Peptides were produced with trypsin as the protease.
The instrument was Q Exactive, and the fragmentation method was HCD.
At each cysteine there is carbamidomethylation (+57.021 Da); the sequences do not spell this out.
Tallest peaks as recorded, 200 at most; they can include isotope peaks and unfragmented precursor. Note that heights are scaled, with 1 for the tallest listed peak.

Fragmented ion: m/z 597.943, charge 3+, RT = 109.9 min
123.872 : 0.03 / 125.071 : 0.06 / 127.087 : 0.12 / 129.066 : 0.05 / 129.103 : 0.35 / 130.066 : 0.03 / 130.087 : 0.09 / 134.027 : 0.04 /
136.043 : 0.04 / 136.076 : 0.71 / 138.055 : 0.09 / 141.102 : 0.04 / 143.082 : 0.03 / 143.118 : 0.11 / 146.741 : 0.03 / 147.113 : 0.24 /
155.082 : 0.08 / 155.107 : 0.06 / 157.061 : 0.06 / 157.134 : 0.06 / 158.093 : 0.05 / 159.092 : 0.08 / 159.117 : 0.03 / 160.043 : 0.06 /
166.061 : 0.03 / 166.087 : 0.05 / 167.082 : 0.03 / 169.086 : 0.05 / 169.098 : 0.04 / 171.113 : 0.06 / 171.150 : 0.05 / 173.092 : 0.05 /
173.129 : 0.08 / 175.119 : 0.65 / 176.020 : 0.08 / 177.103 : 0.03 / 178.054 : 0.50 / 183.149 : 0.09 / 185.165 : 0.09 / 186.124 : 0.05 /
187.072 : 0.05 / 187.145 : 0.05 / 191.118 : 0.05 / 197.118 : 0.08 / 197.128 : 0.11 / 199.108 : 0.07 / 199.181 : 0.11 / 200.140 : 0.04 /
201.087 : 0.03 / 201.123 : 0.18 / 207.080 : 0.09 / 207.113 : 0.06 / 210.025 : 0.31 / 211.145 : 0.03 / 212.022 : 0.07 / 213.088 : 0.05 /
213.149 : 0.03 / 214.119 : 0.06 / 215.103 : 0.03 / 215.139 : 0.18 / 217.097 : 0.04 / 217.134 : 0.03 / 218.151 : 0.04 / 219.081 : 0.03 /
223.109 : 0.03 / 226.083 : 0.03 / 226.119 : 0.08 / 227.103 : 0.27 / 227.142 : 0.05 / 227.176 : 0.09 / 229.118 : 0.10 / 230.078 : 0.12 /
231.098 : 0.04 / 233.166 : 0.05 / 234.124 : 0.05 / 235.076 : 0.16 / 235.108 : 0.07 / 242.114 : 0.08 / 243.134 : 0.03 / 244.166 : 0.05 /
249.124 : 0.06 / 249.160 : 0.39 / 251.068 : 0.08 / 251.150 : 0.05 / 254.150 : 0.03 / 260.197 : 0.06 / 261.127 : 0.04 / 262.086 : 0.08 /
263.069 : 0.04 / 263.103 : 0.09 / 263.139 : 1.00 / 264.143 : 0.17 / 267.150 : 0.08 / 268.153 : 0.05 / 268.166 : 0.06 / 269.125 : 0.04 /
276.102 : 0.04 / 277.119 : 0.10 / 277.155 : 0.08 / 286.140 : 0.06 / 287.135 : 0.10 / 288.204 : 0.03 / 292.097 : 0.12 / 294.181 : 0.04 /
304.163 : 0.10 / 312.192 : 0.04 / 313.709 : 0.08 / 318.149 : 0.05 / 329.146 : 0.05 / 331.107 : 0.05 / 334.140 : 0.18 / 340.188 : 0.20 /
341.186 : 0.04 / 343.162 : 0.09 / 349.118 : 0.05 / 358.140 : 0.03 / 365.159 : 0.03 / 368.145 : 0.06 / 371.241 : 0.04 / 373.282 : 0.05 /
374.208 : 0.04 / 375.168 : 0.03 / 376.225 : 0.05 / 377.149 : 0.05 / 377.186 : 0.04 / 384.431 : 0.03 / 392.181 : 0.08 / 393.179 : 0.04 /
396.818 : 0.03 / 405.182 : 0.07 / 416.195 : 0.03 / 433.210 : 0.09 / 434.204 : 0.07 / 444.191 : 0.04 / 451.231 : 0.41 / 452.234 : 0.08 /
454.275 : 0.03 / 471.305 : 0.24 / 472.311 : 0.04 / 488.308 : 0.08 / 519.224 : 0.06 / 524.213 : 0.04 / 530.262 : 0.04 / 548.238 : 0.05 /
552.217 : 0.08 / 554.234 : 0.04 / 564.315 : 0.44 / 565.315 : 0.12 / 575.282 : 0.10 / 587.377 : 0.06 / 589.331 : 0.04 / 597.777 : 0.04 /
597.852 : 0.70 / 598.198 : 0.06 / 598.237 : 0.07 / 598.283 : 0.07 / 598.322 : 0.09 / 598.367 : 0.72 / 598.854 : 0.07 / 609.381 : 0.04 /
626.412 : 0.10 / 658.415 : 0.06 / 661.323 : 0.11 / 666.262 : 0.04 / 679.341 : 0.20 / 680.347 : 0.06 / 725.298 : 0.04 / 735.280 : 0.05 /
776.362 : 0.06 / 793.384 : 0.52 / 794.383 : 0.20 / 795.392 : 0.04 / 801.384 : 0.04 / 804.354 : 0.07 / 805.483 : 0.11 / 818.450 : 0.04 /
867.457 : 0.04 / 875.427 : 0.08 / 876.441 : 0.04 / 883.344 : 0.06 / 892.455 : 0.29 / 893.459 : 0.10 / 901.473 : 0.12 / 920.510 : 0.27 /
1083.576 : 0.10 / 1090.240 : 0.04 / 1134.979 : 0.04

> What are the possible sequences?
  GM(+15.99)SIM(+15.99)NSFVNDLFER | very high, 99%

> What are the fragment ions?
- 158.093: y1-NH3
- 175.119: y1
- 226.119: y3²⁺
- 287.135: y2-NH3
- 292.097: b3
- 304.163: y2
- 329.146: VND internal
- 331.107: M(+15.99)NS-H2O internal
- 343.162: NDL internal
- 349.118: M(+15.99)NS internal
- 375.168: IM(+15.99)N internal
- 377.186: a4
- 405.182: b4
- 434.204: y3-NH3
- 451.231: y3
- 452.234: y3 isotope
- 552.217: b5
- 564.315: y4
- 565.315: y4 isotope
- 666.262: b6
- 679.341: y5
- 680.347: y5 isotope
- 735.280: b7-H2O
- 776.362: y6-NH3
- 793.384: y6
- 794.383: y6 isotope
- 795.392: y6 2nd isotope
- 875.427: y7-NH3
- 892.455: y7
- 893.459: y7 isotope